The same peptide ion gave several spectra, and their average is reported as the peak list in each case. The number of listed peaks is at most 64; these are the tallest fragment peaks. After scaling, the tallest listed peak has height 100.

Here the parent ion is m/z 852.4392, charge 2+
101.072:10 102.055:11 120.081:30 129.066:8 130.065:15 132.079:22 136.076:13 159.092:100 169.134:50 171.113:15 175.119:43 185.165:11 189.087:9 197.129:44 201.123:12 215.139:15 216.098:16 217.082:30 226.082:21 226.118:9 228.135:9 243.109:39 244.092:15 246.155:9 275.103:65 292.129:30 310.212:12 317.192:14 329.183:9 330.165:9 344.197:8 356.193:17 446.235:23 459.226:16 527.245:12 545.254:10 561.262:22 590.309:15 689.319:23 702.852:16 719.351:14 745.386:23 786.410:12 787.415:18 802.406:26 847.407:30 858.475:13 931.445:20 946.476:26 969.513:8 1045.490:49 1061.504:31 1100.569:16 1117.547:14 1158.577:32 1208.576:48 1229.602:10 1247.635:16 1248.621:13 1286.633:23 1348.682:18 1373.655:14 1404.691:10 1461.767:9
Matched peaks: 175.119 (y1+); 243.109 (b2+); 120.081 (imm(F)); 446.235 (y4+); 745.386 (y7+); 561.262 (y5+); 226.082 (b2-NH3+); 1348.682 (y12+); 356.193 (b3+); 1100.569 (y10+); 1247.635 (y11+); 1248.621 (y11+ iso1); 858.475 (y8+); 786.410 (y14-H2O++); 101.072 (imm(Q)); 1461.767 (y13+)
Match: NQLTFNQIALDE[+14.0157]AGR
How sure: favoured
Not ruled out: NQLTFNQIALDEAGR[+14.0157] (outside chance)

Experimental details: Material from Escherichia coli was analysed. The data were collected using HCD fragmentation.